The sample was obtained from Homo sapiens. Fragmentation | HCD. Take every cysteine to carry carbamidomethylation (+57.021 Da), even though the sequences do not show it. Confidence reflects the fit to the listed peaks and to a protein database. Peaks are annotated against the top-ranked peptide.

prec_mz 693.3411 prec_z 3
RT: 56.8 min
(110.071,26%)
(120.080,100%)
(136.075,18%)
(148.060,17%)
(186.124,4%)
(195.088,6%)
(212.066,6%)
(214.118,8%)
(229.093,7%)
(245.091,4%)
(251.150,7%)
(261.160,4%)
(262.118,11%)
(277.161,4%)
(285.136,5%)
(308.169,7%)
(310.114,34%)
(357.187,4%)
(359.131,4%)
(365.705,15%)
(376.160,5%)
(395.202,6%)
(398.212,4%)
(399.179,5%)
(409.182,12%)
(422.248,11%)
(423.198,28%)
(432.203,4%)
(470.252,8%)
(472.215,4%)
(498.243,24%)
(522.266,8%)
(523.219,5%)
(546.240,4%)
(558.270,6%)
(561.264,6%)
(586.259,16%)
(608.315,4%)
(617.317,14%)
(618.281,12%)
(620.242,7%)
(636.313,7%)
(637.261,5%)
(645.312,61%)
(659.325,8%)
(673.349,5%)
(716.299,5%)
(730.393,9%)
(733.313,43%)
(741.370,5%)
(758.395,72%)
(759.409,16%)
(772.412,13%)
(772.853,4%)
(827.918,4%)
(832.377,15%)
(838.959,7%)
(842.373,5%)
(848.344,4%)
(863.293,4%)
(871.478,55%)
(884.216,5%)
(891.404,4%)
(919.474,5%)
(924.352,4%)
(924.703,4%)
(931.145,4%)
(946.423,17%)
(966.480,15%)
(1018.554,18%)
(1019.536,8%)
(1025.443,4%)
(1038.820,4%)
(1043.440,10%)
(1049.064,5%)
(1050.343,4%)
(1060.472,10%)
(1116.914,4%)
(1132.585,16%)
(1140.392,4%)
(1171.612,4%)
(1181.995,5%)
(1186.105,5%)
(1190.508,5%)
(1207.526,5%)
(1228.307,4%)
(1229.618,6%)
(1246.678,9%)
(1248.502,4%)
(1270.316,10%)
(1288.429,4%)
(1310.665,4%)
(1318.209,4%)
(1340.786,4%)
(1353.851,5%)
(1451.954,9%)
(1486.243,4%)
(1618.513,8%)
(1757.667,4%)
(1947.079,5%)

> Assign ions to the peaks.
- y1, 148.06
- y4, 561.26
- y5, 618.28
- y6, 733.31
- y7, 832.38
- y8, 946.42
- y9, 1060.47
- y10, 1207.53
- b2, 214.12
- b4, 498.24
- b5, 645.31
- b6, 758.40
- b7, 871.48
- b8, 1018.55
- b9, 1132.59
- b11^2, 673.35
- y9-NH3, 1043.44
- y10-NH3, 1190.51
- b6-NH3, 741.37
- b10-NH3, 1229.62
- a2, 186.12
- a4, 470.25
- a5, 617.32
- int GH, 195.09
- int NN, 229.09
- int HL, 251.15
- int FI, 261.16
- int NF, 262.12
- int FH, 285.14
- int GHL, 308.17
- int DGH, 310.11
- int FNN, 376.16
- int NFH, 399.18
- int VDGH, 409.18
- int DGHL, 423.20
- int FHF, 432.20
- int NFHF, 546.24
- imm H, 110.07
- imm F, 120.08
- imm Y, 136.08

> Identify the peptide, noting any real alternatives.
VNFHFILFNNVDGHLYE (0.99)

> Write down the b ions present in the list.
b2, b4, b5, b6, b7, b8, b9 and b11.

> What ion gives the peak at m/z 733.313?
The peak at m/z 733.313 comes from y6, that is, the last 6 residues (DGHLYE), charge 1+.